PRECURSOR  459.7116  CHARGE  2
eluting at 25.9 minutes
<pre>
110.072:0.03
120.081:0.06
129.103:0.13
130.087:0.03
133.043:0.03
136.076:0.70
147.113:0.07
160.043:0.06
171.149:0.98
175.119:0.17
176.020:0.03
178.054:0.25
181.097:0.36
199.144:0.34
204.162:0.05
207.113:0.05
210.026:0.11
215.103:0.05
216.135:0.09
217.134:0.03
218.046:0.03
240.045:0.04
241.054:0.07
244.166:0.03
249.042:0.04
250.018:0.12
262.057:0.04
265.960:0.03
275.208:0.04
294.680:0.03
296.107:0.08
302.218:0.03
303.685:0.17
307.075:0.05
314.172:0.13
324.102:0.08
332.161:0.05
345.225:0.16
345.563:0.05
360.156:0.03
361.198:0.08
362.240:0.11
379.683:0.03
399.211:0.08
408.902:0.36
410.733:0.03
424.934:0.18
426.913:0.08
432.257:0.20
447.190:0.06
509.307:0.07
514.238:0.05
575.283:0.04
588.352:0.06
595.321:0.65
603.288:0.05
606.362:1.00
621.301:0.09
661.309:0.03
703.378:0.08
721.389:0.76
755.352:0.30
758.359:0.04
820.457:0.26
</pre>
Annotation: y1 (175.119) | y3 (345.225) | y4 (432.257) | y5 (595.321) | y6 (755.352) | b2 (324.102) | a2 (296.107) | imm C(cam) (133.043) | imm Y (136.076)
Best hit: YC(cam)YSGIR
Reliability: 0.98
Precursor mass error: +2.3 ppm
Matched intensity: 25%
Cleavages seen: 5 of 6
Apparently also in the isolation window: VVDPFSKK (2+), giving y1 (147.113) | b2 (199.144) | y2 (275.208) | b3 (314.172) | y3 (362.240) | y4 (509.307) | y5 (606.362) | y6 (721.389) | y7 (820.457)

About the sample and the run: Organism(s): Homo sapiens. The sample: strain: NB4; material: cells; extract: neutravidin pulldown of biotinylated proteins; method: BioID, label-free DDA, Q Exactive HF-X. The digesting enzyme was trypsin. Dissociation method: HCD.